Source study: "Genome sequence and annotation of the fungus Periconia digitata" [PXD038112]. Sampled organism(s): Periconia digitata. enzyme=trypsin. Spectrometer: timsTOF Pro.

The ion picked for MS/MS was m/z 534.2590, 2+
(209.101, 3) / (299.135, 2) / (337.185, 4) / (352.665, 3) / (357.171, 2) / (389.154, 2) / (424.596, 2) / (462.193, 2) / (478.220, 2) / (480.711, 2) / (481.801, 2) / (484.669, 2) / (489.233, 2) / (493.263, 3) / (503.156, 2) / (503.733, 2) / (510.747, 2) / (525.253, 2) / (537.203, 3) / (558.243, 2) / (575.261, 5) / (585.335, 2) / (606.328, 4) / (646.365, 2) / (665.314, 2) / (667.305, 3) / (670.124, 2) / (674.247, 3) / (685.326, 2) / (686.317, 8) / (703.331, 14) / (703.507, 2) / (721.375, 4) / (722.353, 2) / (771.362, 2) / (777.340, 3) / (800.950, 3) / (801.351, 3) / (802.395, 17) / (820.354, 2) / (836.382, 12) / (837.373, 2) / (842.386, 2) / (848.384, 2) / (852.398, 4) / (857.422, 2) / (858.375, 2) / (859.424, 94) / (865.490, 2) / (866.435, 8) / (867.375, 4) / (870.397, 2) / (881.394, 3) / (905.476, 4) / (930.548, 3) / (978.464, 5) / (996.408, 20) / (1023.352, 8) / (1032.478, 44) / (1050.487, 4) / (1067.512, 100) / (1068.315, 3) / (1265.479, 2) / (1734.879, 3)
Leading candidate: AHGVQLDDGR [0.99]
Mods: none
Molecular formula: C43H70N16O16
Monoisotopic mass: 1066.5156 Da
Share of listed intensity explained: 60%
Cleavages seen: 6 of 9
From protein: Glucose-methanol-choline oxidoreductase N-terminal domain-containing protein (PDIGIT_LOCUS3265, A0A9W4U8Q6)
Residues: 218-227
Species: Periconia digitata
Observed mass: 1066.503 Da
Order not fixed by the main ion series: A1-H2, Q5-L6, G9-R10
Ion assignments:
ion	m/z
b2	209.101
b7-NH3++	352.665
internal-QLD	357.171
y4	462.193
prec-H2O++	525.253
y5-NH3	558.243
b6	606.328
y6-H2O	685.326
y6-NH3	686.317
y6	703.331
b7	721.375
y7	802.395
b8	836.382
y8-NH3	842.386
y8	859.424
y9-H2O	978.464
prec	1067.512